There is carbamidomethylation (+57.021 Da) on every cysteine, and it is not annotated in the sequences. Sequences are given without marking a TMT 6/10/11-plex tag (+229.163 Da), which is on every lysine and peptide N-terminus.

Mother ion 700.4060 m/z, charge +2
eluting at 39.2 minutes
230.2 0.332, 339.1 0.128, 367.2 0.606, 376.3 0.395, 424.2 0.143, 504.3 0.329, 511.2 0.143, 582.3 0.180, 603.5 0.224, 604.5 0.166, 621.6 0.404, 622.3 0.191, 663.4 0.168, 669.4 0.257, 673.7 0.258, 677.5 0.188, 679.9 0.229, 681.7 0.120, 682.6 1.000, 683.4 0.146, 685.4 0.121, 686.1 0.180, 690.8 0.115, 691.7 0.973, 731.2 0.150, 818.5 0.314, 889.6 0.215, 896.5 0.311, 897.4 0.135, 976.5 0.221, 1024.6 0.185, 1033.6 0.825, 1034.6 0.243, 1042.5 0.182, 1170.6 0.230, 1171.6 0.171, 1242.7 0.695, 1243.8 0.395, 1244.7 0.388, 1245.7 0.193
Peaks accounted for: 376.3 [y1 +K], 504.3 [y2 +Q], 603.5 [y3 +V], 818.5 [y5 +SQ], 889.6 [y6 +A], 976.5 [y7 +S], 1033.6 [y8 +G], 367.2 [b1 +H], 424.2 [b2 +G], 511.2 [b3 +S], 582.3 [b4 +A], 669.4 [b5 +S], 896.5 [b7 +QV], 1024.6 [b8 +Q], 339.1 [a1], 691.7 [prec-H2O²⁺], 897.4 [b7 M+1], 1034.6 [y8 M+1]
Putative peptide: HGSASQVQK 99%
PTMs: only the fixed ones | Cleavages seen: 8 of 8 | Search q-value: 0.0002 | Protein: Neurofibromin (NF1, P21359) | Species: Homo sapiens | Observed mass: 1398.797 Da | Residues whose order the peaks leave open: none

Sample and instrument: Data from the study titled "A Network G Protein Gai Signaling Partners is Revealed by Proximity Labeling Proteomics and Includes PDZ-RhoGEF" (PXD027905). The sample derives from Homo sapiens. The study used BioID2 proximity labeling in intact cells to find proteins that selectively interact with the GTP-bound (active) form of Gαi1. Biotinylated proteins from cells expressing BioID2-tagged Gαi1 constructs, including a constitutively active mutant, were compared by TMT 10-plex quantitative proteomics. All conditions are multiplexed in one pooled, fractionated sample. Proteins were cut into peptides with trypsin. Spectra from Orbitrap Fusion, fragmentation method CID. Fragment m/z values are accurate only to about 0.5.